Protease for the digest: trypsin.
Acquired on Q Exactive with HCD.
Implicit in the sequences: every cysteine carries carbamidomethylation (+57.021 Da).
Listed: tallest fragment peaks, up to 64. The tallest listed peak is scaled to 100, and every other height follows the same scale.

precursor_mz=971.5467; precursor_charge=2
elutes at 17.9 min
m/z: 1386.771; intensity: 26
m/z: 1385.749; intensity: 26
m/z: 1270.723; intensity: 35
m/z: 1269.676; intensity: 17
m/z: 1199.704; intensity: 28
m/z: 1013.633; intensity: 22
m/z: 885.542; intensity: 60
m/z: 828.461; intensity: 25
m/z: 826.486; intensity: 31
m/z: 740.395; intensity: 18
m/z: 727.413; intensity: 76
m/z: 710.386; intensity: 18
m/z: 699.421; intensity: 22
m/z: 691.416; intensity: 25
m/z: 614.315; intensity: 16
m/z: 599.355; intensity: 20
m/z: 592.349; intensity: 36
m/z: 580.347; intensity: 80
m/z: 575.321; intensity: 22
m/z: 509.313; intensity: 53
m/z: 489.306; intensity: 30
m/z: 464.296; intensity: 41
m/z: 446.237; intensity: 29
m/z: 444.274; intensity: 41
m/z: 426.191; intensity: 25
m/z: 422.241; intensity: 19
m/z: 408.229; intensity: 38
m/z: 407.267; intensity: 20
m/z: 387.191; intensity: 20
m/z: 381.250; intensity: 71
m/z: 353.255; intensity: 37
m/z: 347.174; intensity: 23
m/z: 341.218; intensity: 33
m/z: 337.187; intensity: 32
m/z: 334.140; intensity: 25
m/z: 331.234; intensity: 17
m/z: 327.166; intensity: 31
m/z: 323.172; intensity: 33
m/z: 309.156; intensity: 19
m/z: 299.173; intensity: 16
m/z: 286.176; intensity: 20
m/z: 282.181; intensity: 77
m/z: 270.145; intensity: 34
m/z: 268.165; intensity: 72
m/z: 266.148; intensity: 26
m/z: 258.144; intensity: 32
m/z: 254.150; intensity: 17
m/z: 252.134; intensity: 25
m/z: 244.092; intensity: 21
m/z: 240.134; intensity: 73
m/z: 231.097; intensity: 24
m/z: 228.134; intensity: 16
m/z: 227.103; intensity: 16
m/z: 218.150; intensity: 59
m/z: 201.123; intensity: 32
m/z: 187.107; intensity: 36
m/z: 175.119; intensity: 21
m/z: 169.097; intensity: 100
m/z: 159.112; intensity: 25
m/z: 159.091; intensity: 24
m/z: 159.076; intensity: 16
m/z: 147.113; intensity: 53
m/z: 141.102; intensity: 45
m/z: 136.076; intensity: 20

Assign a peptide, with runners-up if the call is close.
1) VSVASLDAGEKPSVISAIAK [firm, 99%]

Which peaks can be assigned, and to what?
b2-H2O = 169.097; int SVA-H2O = 240.134; b3-H2O = 268.165; y9 = 885.542; y2 = 218.150; y1 = 147.113; b2 = 187.107; y2-NH3 = 201.123; int SVA = 258.144; y5 = 489.306; y12 = 1199.704; a2 = 159.112; y10 = 1013.633; int DAG = 244.092; b3 = 286.176; y3 = 331.234

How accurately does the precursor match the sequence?
Against the calculated m/z of 971.5464, the error is +0.3 ppm.

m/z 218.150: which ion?
m/z 218.150 = y2; the last 2 residues (AK), charge 1+.

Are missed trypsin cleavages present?
No site was missed.